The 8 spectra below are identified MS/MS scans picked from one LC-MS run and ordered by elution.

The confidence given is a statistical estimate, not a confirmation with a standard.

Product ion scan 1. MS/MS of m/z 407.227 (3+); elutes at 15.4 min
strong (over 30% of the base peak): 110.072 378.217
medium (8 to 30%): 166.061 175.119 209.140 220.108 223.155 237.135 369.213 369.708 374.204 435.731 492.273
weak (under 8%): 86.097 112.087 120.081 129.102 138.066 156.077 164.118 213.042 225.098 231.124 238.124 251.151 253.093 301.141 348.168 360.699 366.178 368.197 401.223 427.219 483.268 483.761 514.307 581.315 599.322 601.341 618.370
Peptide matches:
#1 VHIDHSLSRR (0.99)
Neutral mass: 1218.659 Da
Assignments: 86.097 (Imm-L/I) | 110.072 (Imm-H) | 112.087 (Imm-R-NH3) | 175.119 (y1) | 209.140 (a2) | 223.155 (internal HI-CO) | 225.098 (internal HS) | 237.135 (b2) | 251.151 (internal HI) | 253.093 (internal DH) | 366.178 (internal HID) | 369.213 (y6-H2O²⁺) | 369.708 (y6-NH3²⁺) | 374.204 (y9³⁺) | 378.217 (y6²⁺) | 401.223 (precursor-H2O³⁺) | 427.219 (y7-NH3²⁺) | 435.731 (y7²⁺) | 483.268 (y8-H2O²⁺) | 483.761 (y8-NH3²⁺) | 492.273 (y8²⁺) | 514.307 (y4-NH3) | 601.341 (y5-NH3) | 618.370 (y5)

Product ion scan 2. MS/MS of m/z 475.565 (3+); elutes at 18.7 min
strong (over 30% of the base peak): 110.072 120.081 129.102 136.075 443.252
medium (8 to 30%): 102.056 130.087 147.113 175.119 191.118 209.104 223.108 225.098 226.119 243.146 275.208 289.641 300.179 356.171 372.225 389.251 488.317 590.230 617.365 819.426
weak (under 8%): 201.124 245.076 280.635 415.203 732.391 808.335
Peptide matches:
#1 FAHSYSDEVNKK (0.99)
Neutral mass: 1423.673 Da
Assignments: 102.056 (Imm-E) | 110.072 (Imm-H) | 120.081 (Imm-F) | 129.102 (y1-H2O) | 130.087 (y1-NH3) | 136.075 (Imm-Y) | 147.113 (y1) | 191.118 (a2) | 209.104 (internal AH) | 225.098 (internal HS) | 243.146 (internal NK) | 245.076 (internal DE) | 275.208 (y2) | 300.179 (y5-H2O²⁺) | 356.171 (b3) | 372.225 (y3-NH3) | 389.251 (y3) | 488.317 (y4) | 617.365 (y5) | 732.391 (y6) | 808.335 (b7) | 819.426 (y7)

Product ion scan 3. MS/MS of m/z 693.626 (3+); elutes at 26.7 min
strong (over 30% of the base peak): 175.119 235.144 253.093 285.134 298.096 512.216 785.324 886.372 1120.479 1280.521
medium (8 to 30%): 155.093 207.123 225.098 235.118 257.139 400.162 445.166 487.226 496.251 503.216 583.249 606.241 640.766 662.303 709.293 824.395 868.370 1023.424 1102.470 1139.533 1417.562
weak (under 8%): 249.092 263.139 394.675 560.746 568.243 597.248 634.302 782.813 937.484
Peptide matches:
#1 YVDHFHC(cam)PHTC(cam)ESYAR (0.99)
Neutral mass: 2077.856 Da
Assignments: 175.119 (y1) | 207.123 (internal PH-CO) | 225.098 (internal DH-CO) | 235.118 (internal PH) | 235.144 (a2) | 253.093 (internal DH) | 257.139 (internal HF-CO) | 263.139 (b2) | 285.134 (internal HF) | 298.096 (internal HC(cam)) | 400.162 (internal DHF) | 445.166 (internal FHC(cam)) | 496.251 (y4) | 503.216 (y8-H2O²⁺) | 512.216 (y8²⁺) | 560.746 (y9²⁺) | 597.248 (b9²⁺) | 634.302 (a5) | 640.766 (y10²⁺) | 662.303 (b5) | 709.293 (y11²⁺) | 782.813 (y12²⁺) | 785.324 (y6) | 868.370 (y7-H2O) | 886.372 (y7) | 1023.424 (y8) | 1102.470 (y9-H2O) | 1120.479 (y9) | 1280.521 (y10) | 1417.562 (y11)

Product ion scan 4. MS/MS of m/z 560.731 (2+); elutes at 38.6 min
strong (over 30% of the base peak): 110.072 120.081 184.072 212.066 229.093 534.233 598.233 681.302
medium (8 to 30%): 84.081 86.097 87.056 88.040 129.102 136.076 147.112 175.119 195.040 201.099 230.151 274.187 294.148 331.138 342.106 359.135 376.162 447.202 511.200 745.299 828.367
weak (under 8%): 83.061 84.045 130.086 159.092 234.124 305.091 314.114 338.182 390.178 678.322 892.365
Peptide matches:
#1 NNFFSGC(cam)M(ox)K (0.99)
Neutral mass: 1119.447 Da
Assignments: 84.081 (Imm-K-NH3) | 87.056 (a1) | 120.081 (Imm-F) | 129.102 (y1-H2O) | 130.086 (y1-NH3) | 147.112 (y1) | 201.099 (a2) | 212.066 (b2-NH3) | 229.093 (b2) | 230.151 (y2-CH4SO) | 294.148 (y2) | 305.091 (internal SGC(cam)) | 359.135 (b3-NH3) | 376.162 (b3) | 390.178 (y3-CH4SO) | 447.202 (y4-CH4SO) | 511.200 (y4) | 534.233 (y5-CH4SO) | 598.233 (y5) | 681.302 (y6-CH4SO) | 745.299 (y6) | 828.367 (y7-CH4SO) | 892.365 (y7)

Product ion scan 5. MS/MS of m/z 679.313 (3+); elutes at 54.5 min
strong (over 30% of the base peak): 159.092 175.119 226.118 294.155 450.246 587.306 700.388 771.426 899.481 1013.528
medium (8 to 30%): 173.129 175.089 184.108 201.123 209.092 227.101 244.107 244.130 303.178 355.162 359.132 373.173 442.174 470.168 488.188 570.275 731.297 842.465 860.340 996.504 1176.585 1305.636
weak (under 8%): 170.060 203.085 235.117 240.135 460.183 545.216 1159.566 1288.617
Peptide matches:
#1 DKEDGWEYNGAAIHFQR (0.99)
Neutral mass: 2034.917 Da
Assignments: 159.092 (Imm-W) | 175.119 (y1) | 226.118 (b2-H2O) | 227.101 (b2-NH3) | 244.107 (internal GW) | 244.130 (b2) | 294.155 (y4²⁺) | 303.178 (y2) | 355.162 (b3-H2O) | 359.132 (internal DGW) | 373.173 (b3) | 450.246 (y3) | 545.216 (b5) | 570.275 (y4-NH3) | 587.306 (y4) | 700.388 (y5) | 731.297 (b6) | 771.426 (y6) | 842.465 (y7) | 860.340 (b7) | 899.481 (y8) | 996.504 (y9-NH3) | 1013.528 (y9) | 1159.566 (y10-NH3) | 1176.585 (y10) | 1288.617 (y11-NH3) | 1305.636 (y11)

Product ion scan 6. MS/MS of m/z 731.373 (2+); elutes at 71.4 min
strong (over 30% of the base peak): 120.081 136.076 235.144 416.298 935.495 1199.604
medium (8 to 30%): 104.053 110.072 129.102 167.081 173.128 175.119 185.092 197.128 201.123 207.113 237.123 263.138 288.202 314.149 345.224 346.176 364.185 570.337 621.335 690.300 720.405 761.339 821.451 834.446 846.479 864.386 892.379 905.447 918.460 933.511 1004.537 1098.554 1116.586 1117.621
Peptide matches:
#1 YVTYNTVFEGIR (0.99)
Neutral mass: 1460.731 Da
Assignments: 120.081 (Imm-F) | 136.076 (Imm-Y) | 173.128 (internal VT-CO) | 175.119 (y1) | 201.123 (internal VT) | 235.144 (a2) | 263.138 (b2) | 288.202 (y2) | 345.224 (y3) | 346.176 (b3-H2O) | 364.185 (b3) | 621.335 (y5) | 720.405 (y6) | 821.451 (y7) | 918.460 (y8-NH3) | 935.495 (y8) | 1098.554 (y9) | 1199.604 (y10)

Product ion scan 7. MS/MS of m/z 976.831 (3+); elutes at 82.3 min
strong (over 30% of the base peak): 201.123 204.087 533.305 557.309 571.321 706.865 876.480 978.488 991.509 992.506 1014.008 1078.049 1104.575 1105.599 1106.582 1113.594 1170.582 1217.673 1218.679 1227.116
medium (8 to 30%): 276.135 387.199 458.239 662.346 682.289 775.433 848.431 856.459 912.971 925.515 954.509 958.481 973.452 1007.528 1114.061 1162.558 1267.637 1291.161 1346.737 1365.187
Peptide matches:
#1 SLFGAINAQAMNNALSPDTRPWVELGR (0.90)
Neutral mass: 2927.471 Da
Assignments: 201.123 (b2) | 276.135 (internal FGA) | 387.199 (b4-H2O) | 458.239 (b5-H2O) | 557.309 (y9²⁺) | 571.321 (b6-H2O) | 706.865 (y12²⁺) | 856.459 (y7) | 912.971 (y16²⁺) | 978.488 (y17²⁺) | 1014.008 (y18²⁺) | 1078.049 (y19²⁺) | 1170.582 (y21²⁺) | 1227.116 (y22²⁺) | 1291.161 (y24²⁺)

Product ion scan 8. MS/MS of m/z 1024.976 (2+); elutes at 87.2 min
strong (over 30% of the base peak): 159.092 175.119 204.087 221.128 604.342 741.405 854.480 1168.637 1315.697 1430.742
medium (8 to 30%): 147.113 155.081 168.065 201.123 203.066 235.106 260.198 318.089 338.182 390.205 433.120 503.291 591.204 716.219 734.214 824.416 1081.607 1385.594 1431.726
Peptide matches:
#1 SDDDWDFSNIIHTLTNR (0.90)
Neutral mass: 2047.937 Da
Assignments: 159.092 (Imm-W) | 175.119 (y1) | 203.066 (b2) | 235.106 (internal FS) | 318.089 (b3) | 390.205 (y3) | 433.120 (b4) | 503.291 (y4) | 604.342 (y5) | 716.219 (b6-H2O) | 734.214 (b6) | 741.405 (y6) | 854.480 (y7) | 1081.607 (y9) | 1168.637 (y10) | 1315.697 (y11) | 1430.742 (y12)

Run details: Species: Dreissena polymorpha. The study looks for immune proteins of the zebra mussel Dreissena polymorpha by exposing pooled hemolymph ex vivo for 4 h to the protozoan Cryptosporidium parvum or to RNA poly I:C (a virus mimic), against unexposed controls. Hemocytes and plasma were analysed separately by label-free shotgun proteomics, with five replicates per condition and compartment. Protease used: trypsin. Tandem mass spectra were obtained on Q Exactive HF.